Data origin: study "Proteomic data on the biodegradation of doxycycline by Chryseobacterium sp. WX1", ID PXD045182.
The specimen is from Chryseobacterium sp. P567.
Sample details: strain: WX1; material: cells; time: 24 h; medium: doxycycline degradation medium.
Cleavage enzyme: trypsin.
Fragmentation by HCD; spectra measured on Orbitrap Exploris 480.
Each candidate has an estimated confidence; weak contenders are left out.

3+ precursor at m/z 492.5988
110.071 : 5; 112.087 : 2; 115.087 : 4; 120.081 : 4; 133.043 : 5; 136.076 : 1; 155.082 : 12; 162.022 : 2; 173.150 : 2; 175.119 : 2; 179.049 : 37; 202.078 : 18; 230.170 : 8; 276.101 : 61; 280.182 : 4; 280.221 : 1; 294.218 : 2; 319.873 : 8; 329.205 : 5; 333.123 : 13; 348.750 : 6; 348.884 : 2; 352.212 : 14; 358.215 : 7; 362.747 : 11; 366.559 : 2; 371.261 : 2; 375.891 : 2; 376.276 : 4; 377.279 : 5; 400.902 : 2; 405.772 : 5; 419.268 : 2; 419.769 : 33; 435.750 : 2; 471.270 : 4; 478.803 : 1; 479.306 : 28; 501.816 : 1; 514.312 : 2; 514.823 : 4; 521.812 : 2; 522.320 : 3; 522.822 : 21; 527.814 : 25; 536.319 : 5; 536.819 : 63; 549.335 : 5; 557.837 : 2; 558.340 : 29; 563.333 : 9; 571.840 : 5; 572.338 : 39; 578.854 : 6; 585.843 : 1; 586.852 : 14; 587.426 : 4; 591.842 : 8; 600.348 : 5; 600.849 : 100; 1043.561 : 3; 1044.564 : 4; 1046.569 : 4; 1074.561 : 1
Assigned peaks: 179.05 -> y1 | 276.10 -> y2 | 333.12 -> y3 | 587.43 -> b1 | 294.22 -> b1++ | 362.75 -> b2++ | 419.77 -> b3++ | 536.82 -> b5++ | 572.34 -> b6++ | 600.85 -> b7++ | 527.81 -> b5-H2O++ | 563.33 -> b6-H2O++ | 591.84 -> b7-H2O++ | 155.08 -> internal-GP | 110.07 -> immonium H | 120.08 -> immonium F | 133.04 -> immonium C(cam) | 230.17 -> tag ion
Candidate: [TMT6plex]-K[TMT6plex]HNFSAGPC[Carbamidomethyl], very strong
PTMs: a TMT 6/10/11-plex tag on the N-terminus, a TMT 6/10/11-plex tag on K1 and carbamidomethylation on C9; Elemental formula: C59[13C]8H104N16[15N]2O17S; Calculated monoisotopic mass: 1474.7757 Da